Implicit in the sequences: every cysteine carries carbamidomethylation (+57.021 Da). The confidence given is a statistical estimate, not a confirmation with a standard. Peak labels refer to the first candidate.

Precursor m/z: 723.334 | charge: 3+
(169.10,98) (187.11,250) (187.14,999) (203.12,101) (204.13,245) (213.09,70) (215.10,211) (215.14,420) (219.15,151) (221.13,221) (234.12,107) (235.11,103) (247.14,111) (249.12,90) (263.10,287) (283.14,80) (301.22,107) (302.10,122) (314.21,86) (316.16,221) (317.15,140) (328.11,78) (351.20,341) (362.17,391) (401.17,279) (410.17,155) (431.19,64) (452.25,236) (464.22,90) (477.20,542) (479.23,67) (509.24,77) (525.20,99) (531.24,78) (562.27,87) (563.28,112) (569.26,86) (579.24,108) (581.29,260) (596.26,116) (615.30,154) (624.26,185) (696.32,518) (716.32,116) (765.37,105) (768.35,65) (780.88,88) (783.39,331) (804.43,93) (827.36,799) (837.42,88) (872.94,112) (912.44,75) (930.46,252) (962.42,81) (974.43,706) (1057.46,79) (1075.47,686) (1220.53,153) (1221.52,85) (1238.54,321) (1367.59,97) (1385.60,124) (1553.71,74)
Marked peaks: a2 = 187.14, y7 = 827.36, y8 = 974.43, y9 = 1075.47, y6 = 696.32, b2 = 215.14, y3 = 351.20, b8 = 783.39, y10 = 1238.54, internal VGED = 401.17, y5 = 581.29, b9 = 930.46, y2-17 = 187.11, y2 = 204.13, y4 = 452.25, internal PAF = 316.16, internal TF-28 = 221.13, b6 = 615.30, y10-18 = 1220.53, y11 = 1385.60, internal GED = 302.10, y5-18 = 563.28, b8-18 = 765.37, internal PA = 169.10, y11-18 = 1367.59, internal TF = 249.12, b3 = 314.21, y10-17 = 1221.52, y9-18 = 1057.46, b9-18 = 912.44, internal DP = 213.09, internal PAFY = 479.23, y13-18^2 = 768.35, internal DPAF = 431.19
Suggested sequence: TIVGEDPAFYTFMDETFGK
Probability correct: 0.99
Not ruled out: nothing close
Formula: C100H142N20O32S; Calculated mass: 2166.9820 Da; Backbone bonds with an ion: 13 of 18; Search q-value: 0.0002; Source protein: Putative alkyl hydroperoxide reductase/ Thiol specific antioxidant/ Mal allergen (PBR_1814, D8DUR3); Position in protein: 331-349

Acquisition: The sample is from Segatella baroniae B14. Recorded for this sample: strain: B14; material: cells; medium: M2-B. Peptides were generated by digestion with trypsin. Recorded with HCD fragmentation (instrument: Q Exactive HF).